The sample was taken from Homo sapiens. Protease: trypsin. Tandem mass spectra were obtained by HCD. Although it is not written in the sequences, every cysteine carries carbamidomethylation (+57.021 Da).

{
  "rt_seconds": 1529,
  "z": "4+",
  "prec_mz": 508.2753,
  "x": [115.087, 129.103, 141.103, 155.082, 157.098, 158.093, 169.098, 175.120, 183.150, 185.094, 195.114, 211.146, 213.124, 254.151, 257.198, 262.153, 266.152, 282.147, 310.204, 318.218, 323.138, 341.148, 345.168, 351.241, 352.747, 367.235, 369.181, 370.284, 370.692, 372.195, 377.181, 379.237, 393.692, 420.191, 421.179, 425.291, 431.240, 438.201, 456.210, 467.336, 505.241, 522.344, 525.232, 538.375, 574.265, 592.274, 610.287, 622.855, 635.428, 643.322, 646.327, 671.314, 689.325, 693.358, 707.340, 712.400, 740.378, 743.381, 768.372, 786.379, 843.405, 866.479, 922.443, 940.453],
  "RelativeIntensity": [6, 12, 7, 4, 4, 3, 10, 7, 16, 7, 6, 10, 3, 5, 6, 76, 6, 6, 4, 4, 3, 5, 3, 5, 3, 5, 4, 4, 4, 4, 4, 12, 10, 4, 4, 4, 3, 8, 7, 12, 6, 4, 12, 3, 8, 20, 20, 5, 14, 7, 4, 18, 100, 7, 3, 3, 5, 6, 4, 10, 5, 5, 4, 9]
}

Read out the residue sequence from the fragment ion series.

Precursor m/z 508.2753, charge 4+, neutral mass 2029.072 Da.

y ions, from the C-terminus, starting at water plus a proton (19.018):
y1 175.120: +156.102 = R
y2 262.153: +87.033 = S
y3 377.181: +115.028 = D
y4 505.241: +128.060 = Q
y5 592.274: +87.033 = S
y6 689.325: +97.051 = P
y7 786.379: +97.054 = P
y8 843.405: +57.026 = G
y9 940.453: +97.048 = P
From the last y ion to the intact peptide (MH+): 1089.63 = an open gap

b series, N-terminal residue first, counted from a proton (1.007):
b2 257.198: +256.191 = tentatively K + K
b4 425.291: +168.093 = a gap (could be A + P, in either order)
b5 522.344: +97.053 = P
b6 635.428: +113.084 = L/I

The complement of y 940.453 lies 455.21 from b 635.428: an open gap

Reading, N- to C-terminus: {256.191}{168.093}PL{455.21}PGPPSQDSR (unresolved stretches are given as masses). Each L may be isoleucine.

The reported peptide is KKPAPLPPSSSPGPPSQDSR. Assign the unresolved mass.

256.191: KK, 256.190 by calculation
168.093: PA, 168.090 by calculation
455.21: PPSSS, 455.202 by calculation
The peptide's calculated mass is 2029.059 Da.

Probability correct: 0.99
Peak identities: 175.120 = y1; 262.153 = y2; 377.181 = y3; 505.241 = y4; 592.274 = y5; 689.325 = y6; 345.168 = y6 2+; 786.379 = y7; 393.692 = y7 2+; 843.405 = y8; 940.453 = y9; 257.198 = b2; 129.103 = b2 2+; 425.291 = b4; 522.344 = b5; 635.428 = b6; 318.218 = b6 2+; 622.855 = b13 2+; 158.093 = y1-NH3; 574.265 = y5-H2O; 671.314 = y6-H2O; 768.372 = y7-H2O; 922.443 = y9-H2O; 141.103 = int PA-CO; 155.082 = int PG; 157.098 = int PS-CO; 169.098 = int PA; 183.150 = int PL-CO; 185.094 = int PS; 195.114 = int PP; 211.146 = int PL; 266.152 = int PAP; 282.147 = int PPS; 369.181 = int PPSS; 379.237 = int PAPL; 456.210 = int PPSSS; 525.232 = int PPSQD